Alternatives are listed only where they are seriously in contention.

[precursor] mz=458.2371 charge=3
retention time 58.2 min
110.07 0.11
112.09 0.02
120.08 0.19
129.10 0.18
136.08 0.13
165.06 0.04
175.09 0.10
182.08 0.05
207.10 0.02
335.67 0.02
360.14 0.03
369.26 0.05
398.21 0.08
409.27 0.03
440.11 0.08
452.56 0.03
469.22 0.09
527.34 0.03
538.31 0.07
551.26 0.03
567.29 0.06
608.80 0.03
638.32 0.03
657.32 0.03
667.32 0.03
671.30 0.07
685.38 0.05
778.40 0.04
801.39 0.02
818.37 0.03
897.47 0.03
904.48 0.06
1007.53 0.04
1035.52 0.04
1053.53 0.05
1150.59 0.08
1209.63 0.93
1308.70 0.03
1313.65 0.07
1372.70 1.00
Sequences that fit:
1) RLREFWM(ox)RY, probability 0.55
2) RLREFW(ox)MRY, probability 0.40
The fragments leave the site open.
Source protein: Nardilysin (NRDC, O43847) | Organism: Homo sapiens | Precursor neutral mass: 1371.689 Da
Peak labels for the first candidate: [(182.08, "y1 +Y"), (671.30, "y4 +WM(ox)R"), (818.37, "y5 +F"), (608.80, "y8 2+ +LRE"), (1035.52, "b7"), (409.27, "b3-NH3"), (538.31, "b4-NH3"), (685.38, "b5-NH3"), (1007.53, "a7"), (452.56, "parent-NH3 3+"), (1372.70, "parent"), (112.09, "R-NH3 immonium"), (120.08, "F immonium"), (136.08, "Y immonium")]

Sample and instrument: Taxonomy: Homo sapiens. The peptides were analyzed without enzymatic digestion. Measured on orbitrap.